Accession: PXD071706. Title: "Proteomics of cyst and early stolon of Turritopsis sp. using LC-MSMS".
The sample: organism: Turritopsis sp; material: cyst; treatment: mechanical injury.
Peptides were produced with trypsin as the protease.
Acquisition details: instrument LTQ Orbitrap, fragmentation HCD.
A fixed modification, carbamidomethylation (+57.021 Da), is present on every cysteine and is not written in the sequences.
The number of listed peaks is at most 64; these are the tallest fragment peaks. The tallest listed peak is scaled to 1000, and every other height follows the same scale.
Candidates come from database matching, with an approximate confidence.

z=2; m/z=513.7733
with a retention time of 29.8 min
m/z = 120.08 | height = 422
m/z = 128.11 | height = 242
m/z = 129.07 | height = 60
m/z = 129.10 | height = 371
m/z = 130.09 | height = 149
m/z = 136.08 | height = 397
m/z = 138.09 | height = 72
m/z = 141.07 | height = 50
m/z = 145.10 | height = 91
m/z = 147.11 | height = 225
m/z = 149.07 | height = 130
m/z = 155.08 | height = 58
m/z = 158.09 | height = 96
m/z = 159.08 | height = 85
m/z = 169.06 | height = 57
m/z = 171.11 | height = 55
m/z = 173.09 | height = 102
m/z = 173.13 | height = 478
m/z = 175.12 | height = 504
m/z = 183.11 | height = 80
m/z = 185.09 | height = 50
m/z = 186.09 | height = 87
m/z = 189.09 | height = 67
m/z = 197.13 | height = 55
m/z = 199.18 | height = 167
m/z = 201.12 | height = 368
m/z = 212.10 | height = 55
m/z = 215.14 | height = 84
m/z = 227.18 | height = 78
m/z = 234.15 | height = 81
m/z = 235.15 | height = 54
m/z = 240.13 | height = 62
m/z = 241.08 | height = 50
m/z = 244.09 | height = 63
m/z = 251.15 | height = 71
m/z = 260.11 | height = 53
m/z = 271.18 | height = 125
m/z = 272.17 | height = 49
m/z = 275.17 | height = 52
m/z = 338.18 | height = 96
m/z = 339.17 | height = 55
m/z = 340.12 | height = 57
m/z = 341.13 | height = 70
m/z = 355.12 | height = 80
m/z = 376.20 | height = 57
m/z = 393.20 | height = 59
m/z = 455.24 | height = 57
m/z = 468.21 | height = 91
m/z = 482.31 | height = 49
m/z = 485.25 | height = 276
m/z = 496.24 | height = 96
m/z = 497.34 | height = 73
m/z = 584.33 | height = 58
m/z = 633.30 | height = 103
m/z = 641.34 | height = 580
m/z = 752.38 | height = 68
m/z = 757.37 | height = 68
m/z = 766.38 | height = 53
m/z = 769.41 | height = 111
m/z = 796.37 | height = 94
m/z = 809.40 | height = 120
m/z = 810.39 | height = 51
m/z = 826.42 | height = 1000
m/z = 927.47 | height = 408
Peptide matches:
* VTGQGVFYR: firm
Mods: none
Theoretical neutral mass: 1025.5294 Da
Matched intensity: 57%
Backbone bonds with an ion: 6 of 8
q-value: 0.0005
Precursor neutral mass: 1025.532 Da
Order not fixed by the main ion series: G3-Q4, G5-V6
Peak identities: 826.42 -> y7, 641.34 -> y5, 175.12 -> y1, 173.13 -> a2, 120.08 -> Imm-F, 927.47 -> y8, 136.08 -> Imm-Y, 201.12 -> b2, 485.25 -> y3, 809.40 -> y7-NH3, 158.09 -> y1-NH3, 338.18 -> y2, 186.09 -> internal-GQ, 159.08 -> internal-TG, 183.11 -> b2-H2O, 752.38 -> y6-NH3, 240.13 -> b3-H2O, 455.24 -> y8-H2O 2+, 141.07 -> internal-TG-H2O